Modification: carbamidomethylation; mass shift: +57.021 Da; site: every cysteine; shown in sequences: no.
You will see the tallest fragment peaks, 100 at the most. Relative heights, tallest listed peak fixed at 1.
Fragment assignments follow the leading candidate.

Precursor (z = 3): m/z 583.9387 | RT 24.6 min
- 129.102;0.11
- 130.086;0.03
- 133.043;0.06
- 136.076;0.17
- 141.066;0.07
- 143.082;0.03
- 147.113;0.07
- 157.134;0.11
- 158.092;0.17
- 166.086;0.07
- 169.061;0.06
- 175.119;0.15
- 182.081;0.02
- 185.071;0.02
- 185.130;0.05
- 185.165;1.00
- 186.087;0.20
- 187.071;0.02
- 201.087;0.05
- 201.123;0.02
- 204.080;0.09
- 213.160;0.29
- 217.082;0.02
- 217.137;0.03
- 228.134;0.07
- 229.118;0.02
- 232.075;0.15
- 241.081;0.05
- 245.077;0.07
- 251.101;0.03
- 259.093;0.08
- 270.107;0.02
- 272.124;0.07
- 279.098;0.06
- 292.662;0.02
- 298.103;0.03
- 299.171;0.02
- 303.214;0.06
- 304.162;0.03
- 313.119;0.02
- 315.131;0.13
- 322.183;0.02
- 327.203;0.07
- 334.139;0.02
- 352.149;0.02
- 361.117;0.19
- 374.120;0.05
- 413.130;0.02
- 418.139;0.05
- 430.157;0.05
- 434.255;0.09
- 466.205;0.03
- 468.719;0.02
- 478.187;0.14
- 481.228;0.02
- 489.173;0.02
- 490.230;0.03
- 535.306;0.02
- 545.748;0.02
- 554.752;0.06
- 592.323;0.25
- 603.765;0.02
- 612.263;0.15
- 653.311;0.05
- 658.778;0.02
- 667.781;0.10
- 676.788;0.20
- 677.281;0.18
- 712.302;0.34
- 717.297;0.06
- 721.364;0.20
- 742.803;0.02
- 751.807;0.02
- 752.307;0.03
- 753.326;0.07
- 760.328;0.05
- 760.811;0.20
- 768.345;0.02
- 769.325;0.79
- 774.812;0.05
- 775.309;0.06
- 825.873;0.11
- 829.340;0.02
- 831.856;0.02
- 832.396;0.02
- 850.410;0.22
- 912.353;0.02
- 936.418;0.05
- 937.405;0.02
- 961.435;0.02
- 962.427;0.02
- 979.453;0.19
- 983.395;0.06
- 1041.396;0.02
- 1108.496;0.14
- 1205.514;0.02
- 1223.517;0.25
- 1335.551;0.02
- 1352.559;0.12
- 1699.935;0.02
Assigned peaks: {"158.092": "y1-17", "169.061": "EG-18 internal", "175.119": "y1", "185.165": "a2", "186.087": "NA internal", "187.071": "EG internal", "201.087": "AE internal", "213.160": "b2", "217.082": "ED-28 internal", "228.134": "IN internal", "241.081": "EE-18 internal", "245.077": "ED internal", "259.093": "EE internal", "299.171": "INA internal", "303.214": "y2", "315.131": "NAE internal", "327.203": "b3", "374.120": "EDE internal", "430.157": "NAED internal", "434.255": "y3", "481.228": "y8-18(2+)", "490.230": "y8(2+)", "535.306": "y4", "545.748": "y9-18(2+)", "554.752": "y9(2+)", "592.323": "y5", "612.263": "y10(2+)", "667.781": "y11-18(2+)", "676.788": "y11(2+)", "712.302": "y12(2+)", "721.364": "y6", "760.328": "y13-18(2+)", "760.811": "y13-17(2+)", "769.325": "y13(2+)", "825.873": "y14(2+)", "832.396": "y7-18", "850.410": "y7", "961.435": "y8-18", "962.427": "y8-17", "979.453": "y8", "1108.496": "y9", "1205.514": "y10-18", "1223.517": "y10", "1335.551": "y11-17", "1352.559": "y11"}
Plausible peptides:
* VINAEDEEEEGTMKR (near certain)
Share of listed intensity explained: 70%
Cleavages seen: 14 of 14
Source protein: Serine/threonine-protein kinase 4 (STK4, Q13043)
Protein positions: 369-383
Organism: Homo sapiens
Order taken from the database: none

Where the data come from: The analysed material came from Homo sapiens. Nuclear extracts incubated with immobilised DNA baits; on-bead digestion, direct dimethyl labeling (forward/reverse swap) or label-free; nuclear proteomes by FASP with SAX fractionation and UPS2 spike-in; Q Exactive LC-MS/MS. Sample details: material: peripheral blood mononuclear cell nuclear extract; treatment: none (nuclear proteome); extract: nuclear extract, FASP digest; method: label-free, SAX fractionation; fraction: SAX pH 4. MS/MS fragmentation: HCD.